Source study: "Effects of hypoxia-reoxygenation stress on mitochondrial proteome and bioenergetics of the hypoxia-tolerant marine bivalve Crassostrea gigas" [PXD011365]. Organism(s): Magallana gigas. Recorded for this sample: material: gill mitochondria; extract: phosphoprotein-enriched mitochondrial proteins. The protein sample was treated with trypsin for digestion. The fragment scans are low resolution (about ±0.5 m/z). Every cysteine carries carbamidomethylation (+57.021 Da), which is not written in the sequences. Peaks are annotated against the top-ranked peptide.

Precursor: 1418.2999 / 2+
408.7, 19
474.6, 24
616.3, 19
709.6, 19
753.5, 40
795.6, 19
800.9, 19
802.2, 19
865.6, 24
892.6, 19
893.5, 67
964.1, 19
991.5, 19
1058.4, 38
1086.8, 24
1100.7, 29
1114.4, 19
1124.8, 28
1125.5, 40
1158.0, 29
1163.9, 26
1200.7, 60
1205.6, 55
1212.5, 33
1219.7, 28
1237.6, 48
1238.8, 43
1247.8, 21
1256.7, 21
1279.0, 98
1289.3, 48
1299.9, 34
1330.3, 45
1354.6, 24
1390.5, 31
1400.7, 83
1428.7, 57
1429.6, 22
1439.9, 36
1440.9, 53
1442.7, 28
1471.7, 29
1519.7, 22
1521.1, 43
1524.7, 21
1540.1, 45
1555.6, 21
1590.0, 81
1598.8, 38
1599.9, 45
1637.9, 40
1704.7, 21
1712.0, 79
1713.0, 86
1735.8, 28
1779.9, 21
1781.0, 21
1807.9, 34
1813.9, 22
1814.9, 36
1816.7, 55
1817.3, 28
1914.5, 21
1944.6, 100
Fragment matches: b8 = 709.6 | y10 = 1124.8 | y11-H2O = 1219.7 | y11 = 1237.6 | y11 isotope = 1238.8 | b16 = 1598.8 | b16 isotope = 1599.9 | b17 = 1712.0 | b17 isotope = 1713.0 | y16 = 1813.9
First choice: VVAVIGAVVDVQFDDALPQILNALEVK
Reliability: 60%